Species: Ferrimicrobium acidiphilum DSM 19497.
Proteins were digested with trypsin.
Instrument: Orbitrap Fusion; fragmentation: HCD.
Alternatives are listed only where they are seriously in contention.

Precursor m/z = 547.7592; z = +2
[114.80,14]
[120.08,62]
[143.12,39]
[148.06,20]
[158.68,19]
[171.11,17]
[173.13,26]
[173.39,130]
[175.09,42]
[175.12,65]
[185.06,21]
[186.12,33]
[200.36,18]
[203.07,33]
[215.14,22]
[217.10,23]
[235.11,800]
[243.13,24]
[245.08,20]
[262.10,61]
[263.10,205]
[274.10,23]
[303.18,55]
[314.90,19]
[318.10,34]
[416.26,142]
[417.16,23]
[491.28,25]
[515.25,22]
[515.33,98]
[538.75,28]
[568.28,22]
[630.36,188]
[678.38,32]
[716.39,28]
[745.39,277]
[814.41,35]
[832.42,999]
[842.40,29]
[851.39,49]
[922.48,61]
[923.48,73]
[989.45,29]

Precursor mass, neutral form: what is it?
(m/z − 1.00728) × 2 = 1093.504 Da.

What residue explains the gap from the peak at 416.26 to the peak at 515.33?
Delta = 99.07; match: valine (V) (residue mass 99.07).

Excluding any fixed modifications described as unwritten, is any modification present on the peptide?
No, there is none to report.

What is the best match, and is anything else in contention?
1. DFSDDVIQR (firm, 99%)

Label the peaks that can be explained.
832.42 is y7; 235.11 is a2; 745.39 is y6; 263.10 is b2; 630.36 is y5; 416.26 is y3; 515.33 is y4; 175.12 is y1; 120.08 is imm. F; 303.18 is y2; 814.41 is y7-H2O; 318.10 is SDD internal; 203.07 is SD internal; 538.75 is p-H2O++; 185.06 is SD-H2O internal

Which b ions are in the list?
b2.